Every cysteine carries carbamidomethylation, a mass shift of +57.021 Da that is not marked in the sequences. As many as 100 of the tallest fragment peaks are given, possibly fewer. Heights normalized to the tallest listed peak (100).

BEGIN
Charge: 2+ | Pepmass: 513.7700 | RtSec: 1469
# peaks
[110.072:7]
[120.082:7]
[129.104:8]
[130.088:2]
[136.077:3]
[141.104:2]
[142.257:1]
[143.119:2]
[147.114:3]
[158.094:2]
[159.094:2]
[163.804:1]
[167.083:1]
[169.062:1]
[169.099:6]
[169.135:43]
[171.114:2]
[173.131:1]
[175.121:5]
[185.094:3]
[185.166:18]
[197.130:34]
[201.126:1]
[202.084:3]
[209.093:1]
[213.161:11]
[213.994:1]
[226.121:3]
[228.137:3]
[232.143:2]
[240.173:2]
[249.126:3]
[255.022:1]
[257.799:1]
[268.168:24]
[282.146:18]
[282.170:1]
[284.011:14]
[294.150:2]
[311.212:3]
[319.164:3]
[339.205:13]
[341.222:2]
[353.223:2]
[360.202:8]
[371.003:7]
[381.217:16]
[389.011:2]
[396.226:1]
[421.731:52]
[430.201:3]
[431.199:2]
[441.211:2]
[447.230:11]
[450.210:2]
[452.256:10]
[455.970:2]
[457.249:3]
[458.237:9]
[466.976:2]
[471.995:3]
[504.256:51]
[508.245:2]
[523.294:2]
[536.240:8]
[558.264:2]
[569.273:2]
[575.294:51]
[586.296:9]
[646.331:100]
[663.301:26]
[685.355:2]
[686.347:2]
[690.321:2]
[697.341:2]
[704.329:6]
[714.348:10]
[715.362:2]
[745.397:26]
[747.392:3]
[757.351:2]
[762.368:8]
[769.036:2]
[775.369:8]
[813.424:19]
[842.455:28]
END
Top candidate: (ac)-AAPVAAGSGAGR
Posterior probability: 0.90
Modified residues: acetylation on the N-terminus
Molecular formula: C42H71N15O15
Calculated monoisotopic mass: 1025.5254 Da
Precursor error: +0.0 ppm
Bonds covered: 10 of 11
Protein match: Short transient receptor potential channel 4-associated protein (TRPC4AP, Q8TEL6)
Residues: 3-14
Neutral mass: 1025.525 Da
Stretches of unproven order: G9-A10
Labelled peaks: 141.104 (int AP-CO) | 143.119 (int VA-CO) | 158.094 (y1-NH3+) | 167.083 (b2-H2O+) | 169.099 (int AP) | 169.135 (int PV-CO) | 171.114 (int VA) | 175.121 (y1+) | 185.094 (b2+) | 197.130 (int PV) | 202.084 (int GSG) | 232.143 (y2+) | 268.168 (int APV) | 282.146 (b3+) | 339.205 (int APVA) | 353.223 (a4+) | 360.202 (y4+) | 381.217 (b4+) | 396.226 (int PVAAG) | 421.731 (y10++) | 447.230 (y5+) | 452.256 (b5+) | 457.249 (y11++) | 504.256 (y6+) | 523.294 (b6+) | 558.264 (y7-NH3+) | 575.294 (y7+) | 646.331 (y8+) | 745.397 (y9+) | 842.455 (y10+)

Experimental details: Sample: Homo sapiens. The technique used to fragment the peptides was HCD.